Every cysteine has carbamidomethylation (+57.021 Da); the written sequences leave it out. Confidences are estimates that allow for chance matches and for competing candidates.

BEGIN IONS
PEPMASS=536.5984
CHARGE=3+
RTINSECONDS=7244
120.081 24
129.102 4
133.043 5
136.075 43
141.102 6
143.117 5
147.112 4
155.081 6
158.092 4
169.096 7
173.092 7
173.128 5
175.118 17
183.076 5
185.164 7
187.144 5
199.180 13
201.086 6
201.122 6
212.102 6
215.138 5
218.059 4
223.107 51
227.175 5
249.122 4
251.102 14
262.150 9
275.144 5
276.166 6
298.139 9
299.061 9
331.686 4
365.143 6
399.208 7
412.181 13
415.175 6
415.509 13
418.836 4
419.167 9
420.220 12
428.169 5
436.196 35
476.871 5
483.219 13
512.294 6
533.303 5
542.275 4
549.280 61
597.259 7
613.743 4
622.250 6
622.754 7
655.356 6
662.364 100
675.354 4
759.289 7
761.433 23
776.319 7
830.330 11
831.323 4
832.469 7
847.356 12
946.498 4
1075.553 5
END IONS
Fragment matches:
| m/z | ion |
|---|---|
| 133.043 | immonium C(cam) |
| 136.075 | immonium Y |
| 141.102 | internal-PA-28 |
| 158.092 | y1-17 |
| 169.096 | internal-PA |
| 173.092 | internal-AE-28 |
| 175.118 | y1 |
| 183.076 | internal-AE-18 |
| 199.180 | internal-LL-28 |
| 201.086 | internal-AE |
| 212.102 | internal-NP |
| 223.107 | a2 |
| 227.175 | internal-LL |
| 251.102 | b2 |
| 275.144 | y4^2 |
| 276.166 | y2 |
| 298.139 | internal-PAE |
| 331.686 | y5^2 |
| 365.143 | b3 |
| 412.181 | internal-NPAE |
| 419.167 | y3-17 |
| 436.196 | y3 |
| 483.219 | internal-PAENA |
| 549.280 | y4 |
| 662.364 | y5 |
| 759.289 | b7-17 |
| 761.433 | y6 |
| 776.319 | b7 |
| 830.330 | b8-17 |
| 832.469 | y7 |
| 847.356 | b8 |
| 1075.553 | y9 |
Ranked matches:
  SYNPAENAVLLCTR | 99%
Modified residues: only the fixed ones
Formula: C68H110N20O23S
Monoisotopic mass: 1606.7773 Da
Precursor error: -2.5 ppm
Share of listed intensity explained: 72%
Backbone bonds with an ion: 10 of 13
Taxon: Homo sapiens

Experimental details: Source organism: Homo sapiens. Sample conditions: material: colorectal tissue, microdissected cells (FFPE); clinical group: normal mucosa. MS/MS fragmentation: HCD.